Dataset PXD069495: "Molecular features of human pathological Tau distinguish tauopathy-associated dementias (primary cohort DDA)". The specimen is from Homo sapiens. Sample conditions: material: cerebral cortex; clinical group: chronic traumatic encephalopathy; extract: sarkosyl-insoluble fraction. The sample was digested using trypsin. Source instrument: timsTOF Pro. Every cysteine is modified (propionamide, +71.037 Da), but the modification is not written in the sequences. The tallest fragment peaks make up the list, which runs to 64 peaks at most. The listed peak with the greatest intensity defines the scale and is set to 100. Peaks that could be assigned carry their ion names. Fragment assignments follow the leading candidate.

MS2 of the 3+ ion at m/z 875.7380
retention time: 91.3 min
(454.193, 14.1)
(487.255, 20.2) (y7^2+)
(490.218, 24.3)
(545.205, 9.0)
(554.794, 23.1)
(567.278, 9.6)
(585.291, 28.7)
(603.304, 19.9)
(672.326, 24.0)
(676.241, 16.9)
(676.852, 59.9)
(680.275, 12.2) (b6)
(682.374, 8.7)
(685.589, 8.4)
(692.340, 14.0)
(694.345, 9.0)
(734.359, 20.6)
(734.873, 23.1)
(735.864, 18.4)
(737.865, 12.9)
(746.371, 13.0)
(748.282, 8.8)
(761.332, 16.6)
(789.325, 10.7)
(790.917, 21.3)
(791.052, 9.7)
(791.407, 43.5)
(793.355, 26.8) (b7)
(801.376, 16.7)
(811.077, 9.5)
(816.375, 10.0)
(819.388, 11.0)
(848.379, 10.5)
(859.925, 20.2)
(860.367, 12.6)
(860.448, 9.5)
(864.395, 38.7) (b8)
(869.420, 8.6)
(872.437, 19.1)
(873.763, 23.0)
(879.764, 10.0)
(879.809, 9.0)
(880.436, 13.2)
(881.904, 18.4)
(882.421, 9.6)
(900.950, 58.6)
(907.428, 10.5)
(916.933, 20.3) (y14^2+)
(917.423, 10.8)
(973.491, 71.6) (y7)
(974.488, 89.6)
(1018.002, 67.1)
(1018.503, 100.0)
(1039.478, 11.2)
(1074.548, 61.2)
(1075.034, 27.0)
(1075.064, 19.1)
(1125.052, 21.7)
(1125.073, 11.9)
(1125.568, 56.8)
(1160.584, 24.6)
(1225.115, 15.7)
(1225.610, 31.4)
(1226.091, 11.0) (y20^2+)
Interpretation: CGETAFIAPQCEM(ox)IPIEWVCR, probable, 90%
Modifications: oxidation on M13 | Calculated mass: 2624.1896 Da | Matched intensity: 13% | Backbone bonds with an ion: 5 of 20 | Protein match: Bifunctional phosphoribosylaminoimidazole carboxylase/phosphoribosylaminoimidazole succinocarboxamide synthetase (PAICS, P22234) | Residues: 81-101 | Species: Homo sapiens | Measured neutral mass: 2624.192 Da